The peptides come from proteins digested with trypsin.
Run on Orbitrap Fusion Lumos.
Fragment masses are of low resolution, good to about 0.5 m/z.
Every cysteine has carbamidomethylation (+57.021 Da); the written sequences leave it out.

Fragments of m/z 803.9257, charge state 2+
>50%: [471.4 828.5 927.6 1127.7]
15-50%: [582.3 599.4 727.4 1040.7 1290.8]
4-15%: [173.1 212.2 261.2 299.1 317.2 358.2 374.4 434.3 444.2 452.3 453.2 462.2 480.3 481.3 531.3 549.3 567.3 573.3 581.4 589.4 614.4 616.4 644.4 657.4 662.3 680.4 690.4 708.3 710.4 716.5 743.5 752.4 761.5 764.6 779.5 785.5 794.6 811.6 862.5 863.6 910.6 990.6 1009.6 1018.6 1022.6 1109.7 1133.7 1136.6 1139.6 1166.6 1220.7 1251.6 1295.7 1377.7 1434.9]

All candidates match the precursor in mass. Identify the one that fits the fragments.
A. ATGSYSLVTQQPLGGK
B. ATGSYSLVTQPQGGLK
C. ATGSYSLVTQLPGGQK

A, peptide ATGSYSLVTQQPLGGK. Looking at matched b and y ions, we get 19 for A, 16 for B and 15 for C.

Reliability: near certain
Peaks accounted for: b2 at 173.1, b3-H2O at 212.2, y3 at 261.2, b4-H2O at 299.1, b4 at 317.2, y4 at 374.4, a5 at 452.3, y5-H2O at 453.2, b5-H2O at 462.2, y5 at 471.4, b5 at 480.3, b6-H2O at 549.3, b6 at 567.3, y6-H2O at 581.4, y6-NH3 at 582.3, y6 at 599.4, b7-H2O at 662.3, b7 at 680.4, y7-NH3 at 710.4, y7 at 727.4, b8-H2O at 761.5, b8 at 779.5, y8-NH3 at 811.6, y8 at 828.5, b9-H2O at 862.5, b9-H2O isotope at 863.6, y9-NH3 at 910.6, y9 at 927.6, b10-H2O at 990.6, y10-H2O at 1022.6, y10 at 1040.7, y11-H2O at 1109.7, y11 at 1127.7, b11 at 1136.6, y12 at 1290.8, y13 at 1377.7, y14 at 1434.9